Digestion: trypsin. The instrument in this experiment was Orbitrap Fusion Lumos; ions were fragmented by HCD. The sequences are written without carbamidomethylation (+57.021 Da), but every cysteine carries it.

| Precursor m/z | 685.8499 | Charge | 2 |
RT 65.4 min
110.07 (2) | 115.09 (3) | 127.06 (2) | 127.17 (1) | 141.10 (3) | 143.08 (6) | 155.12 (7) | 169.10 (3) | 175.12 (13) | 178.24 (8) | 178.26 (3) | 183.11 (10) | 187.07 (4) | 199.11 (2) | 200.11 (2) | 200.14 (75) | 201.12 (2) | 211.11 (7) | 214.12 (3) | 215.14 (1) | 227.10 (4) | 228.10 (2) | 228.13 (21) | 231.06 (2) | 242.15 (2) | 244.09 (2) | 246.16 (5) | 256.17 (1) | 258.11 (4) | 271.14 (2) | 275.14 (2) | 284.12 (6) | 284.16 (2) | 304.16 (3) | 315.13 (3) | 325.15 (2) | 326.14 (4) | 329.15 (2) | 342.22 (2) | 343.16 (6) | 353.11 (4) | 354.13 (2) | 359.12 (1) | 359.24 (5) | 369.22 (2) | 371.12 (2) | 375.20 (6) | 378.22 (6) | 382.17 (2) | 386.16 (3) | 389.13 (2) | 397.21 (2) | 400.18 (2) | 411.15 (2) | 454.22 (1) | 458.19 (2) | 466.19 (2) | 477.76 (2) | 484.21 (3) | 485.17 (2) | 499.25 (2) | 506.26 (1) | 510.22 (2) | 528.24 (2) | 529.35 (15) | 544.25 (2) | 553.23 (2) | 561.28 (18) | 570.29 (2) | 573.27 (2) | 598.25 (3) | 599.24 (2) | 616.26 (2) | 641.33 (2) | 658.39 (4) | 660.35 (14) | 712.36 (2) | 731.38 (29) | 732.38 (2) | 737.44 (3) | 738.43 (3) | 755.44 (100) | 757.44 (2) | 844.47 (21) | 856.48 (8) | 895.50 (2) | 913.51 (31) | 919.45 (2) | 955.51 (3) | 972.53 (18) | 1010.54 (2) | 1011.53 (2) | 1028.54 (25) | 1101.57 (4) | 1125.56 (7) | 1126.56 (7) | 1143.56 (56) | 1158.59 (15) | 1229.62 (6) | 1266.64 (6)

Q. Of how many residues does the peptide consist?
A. Residues: 13.

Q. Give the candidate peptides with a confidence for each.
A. NLDDGTPEGLLAR (confident, 99%)

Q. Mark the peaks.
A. 755.44 y7 | 200.14 a2 | 1143.56 y11 | 913.51 y9 | 1028.54 y10 | 228.13 b2 | 529.35 y5 | 175.12 y1 | 856.48 y8 | 211.11 b2-NH3 | 378.22 y7²⁺ | 284.12 int. PEG | 343.16 b3 | 359.24 y3 | 246.16 y2 | 227.10 int. PE | 187.07 int. EG | 658.39 y6 | 326.14 b3-NH3 | 737.44 y7-H2O | 598.25 b6-H2O | 895.50 y9-H2O | 369.22 y7-H2O²⁺ | 458.19 b4 | 1010.54 y10-H2O | 397.21 int. PEGL | 231.06 int. DD | 389.13 int. DDGT | 199.11 int. TP | 325.15 b3-H2O | 616.26 b6 | 342.22 y3-NH3 | 506.26 y10-NH3²⁺
Apparently also in the isolation window: AAAGEQLAVWAER (2+), giving 143.08 b2 | 214.12 b3 | 271.14 b4 | 304.16 y2 | 375.20 y3 | 400.18 b5 | 528.24 b6 | 561.28 y4 | 660.35 y5 | 712.36 b8 | 731.38 y6 | 844.47 y7 | 972.53 y8 | 1101.57 y9 | 1158.59 y10 | 1229.62 y11